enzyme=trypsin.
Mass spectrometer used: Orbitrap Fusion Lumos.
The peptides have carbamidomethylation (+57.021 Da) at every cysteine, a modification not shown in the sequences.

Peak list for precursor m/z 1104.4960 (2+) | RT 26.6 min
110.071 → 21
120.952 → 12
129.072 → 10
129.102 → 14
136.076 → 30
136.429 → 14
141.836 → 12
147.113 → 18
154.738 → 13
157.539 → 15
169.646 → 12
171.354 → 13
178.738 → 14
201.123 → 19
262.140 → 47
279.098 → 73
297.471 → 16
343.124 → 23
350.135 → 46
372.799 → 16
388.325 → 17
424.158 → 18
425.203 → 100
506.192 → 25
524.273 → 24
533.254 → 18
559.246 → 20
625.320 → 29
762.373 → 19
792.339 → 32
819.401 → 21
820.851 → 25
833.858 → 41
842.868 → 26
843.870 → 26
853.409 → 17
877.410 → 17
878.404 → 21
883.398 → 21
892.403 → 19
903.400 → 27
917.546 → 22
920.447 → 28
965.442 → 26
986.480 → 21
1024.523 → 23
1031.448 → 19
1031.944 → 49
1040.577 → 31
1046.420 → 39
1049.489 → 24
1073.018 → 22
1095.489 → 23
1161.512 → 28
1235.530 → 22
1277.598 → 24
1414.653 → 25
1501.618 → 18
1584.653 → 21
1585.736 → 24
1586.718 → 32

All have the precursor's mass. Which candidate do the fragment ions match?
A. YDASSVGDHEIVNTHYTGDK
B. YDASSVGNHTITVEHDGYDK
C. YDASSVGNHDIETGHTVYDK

C = YDASSVGNHDIETGHTVYDK.

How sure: 99%
Peaks accounted for: 110.071 imm. H; 129.102 y1-H2O; 136.076 imm. Y; 147.113 y1; 201.123 int(TV); 262.140 y2; 279.098 b2; 350.135 b3; 424.158 int(GNHD); 425.203 y3; 506.192 b5-H2O; 524.273 y4; 625.320 y5; 762.373 y6; 792.339 b15++; 819.401 y7; 833.858 b16-H2O++; 842.868 b16++; 877.410 y16-H2O++; 883.398 b17-H2O++; 892.403 b17++; 920.447 y8; 965.442 y18++; 1031.448 b19++; 1046.420 b10; 1049.489 y9; 1095.489 precursor-H2O++; 1277.598 y11; 1414.653 y12; 1585.736 y14